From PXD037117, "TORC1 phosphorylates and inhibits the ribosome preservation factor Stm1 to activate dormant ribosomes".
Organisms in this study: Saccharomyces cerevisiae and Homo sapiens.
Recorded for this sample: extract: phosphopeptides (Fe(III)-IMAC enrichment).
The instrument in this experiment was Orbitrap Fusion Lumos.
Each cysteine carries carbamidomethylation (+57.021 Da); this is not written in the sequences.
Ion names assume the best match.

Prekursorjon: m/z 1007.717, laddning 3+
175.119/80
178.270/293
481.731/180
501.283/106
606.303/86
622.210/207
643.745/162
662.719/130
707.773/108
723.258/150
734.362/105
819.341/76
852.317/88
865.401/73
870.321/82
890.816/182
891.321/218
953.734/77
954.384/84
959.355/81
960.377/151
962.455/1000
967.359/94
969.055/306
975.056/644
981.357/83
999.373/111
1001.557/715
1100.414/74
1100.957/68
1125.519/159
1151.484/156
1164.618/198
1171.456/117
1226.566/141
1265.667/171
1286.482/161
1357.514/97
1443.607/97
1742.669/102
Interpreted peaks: nothing assigned
Suggested sequence: unknown
Observed mass: 3020.129 Da